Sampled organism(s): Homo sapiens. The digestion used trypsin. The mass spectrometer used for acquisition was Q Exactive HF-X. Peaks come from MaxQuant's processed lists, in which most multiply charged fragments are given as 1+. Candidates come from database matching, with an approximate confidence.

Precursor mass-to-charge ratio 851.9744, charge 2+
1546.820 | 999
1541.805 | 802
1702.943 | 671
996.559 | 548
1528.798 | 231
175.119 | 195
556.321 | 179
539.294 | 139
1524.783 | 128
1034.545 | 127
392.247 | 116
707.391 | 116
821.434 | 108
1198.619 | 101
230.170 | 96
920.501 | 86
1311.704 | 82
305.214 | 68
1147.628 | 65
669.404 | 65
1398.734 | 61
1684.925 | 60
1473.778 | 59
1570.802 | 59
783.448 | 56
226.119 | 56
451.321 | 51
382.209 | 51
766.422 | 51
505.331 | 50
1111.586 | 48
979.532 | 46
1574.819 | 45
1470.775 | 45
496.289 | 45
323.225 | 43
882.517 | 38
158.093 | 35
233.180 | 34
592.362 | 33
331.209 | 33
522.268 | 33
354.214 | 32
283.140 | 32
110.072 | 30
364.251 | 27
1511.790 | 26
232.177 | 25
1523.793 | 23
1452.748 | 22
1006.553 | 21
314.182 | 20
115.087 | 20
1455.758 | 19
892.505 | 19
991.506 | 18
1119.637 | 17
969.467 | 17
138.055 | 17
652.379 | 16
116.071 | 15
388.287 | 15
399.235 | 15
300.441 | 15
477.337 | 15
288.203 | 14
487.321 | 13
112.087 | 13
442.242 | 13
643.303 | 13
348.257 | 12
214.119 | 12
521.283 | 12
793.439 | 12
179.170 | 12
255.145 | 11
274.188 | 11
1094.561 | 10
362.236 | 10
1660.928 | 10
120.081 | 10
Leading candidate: (+304.21)-SLSDNVNLPQGVR, confident
Modifications: a TMTpro tag on the N-terminus; Molecular formula: C66[13C]7H124N20[15N]2O24; Calculated mass: 1701.9334 Da; Error: +0.5 ppm; Bonds covered: 11 of 12; From protein: Serine/threonine-protein kinase DCLK2 (DCLK2, Q8N568); Protein's organism: Homo sapiens; Observed mass: 1701.934 Da
Labelled peaks:
precursor	1702.943
y9	996.559
y1	175.119
y5	556.321
y5-NH3	539.294
b7	1034.545
b1	392.247
b4	707.391
b5	821.434
y11	1198.619
b6	920.501
y12	1311.704
whole tag	305.214
b8	1147.628
y6	669.404
y7	783.448
int(PQ)	226.119
int(PQGV)	382.209
y7-NH3	766.422
b2	505.331
y10	1111.586
y9-NH3	979.532
y8	882.517
y1-NH3	158.093
b3	592.362
y3	331.209
int(PQG)	283.140
a1	364.251
a7	1006.553
y3-NH3	314.182
a6	892.505
a8	1119.637
y6-NH3	652.379
a2	477.337
b2-H2O	487.321
immonium R-NH3	112.087
y4-NH3	442.242
int(NV)	214.119
a5	793.439
y2	274.188
y10-NH3	1094.561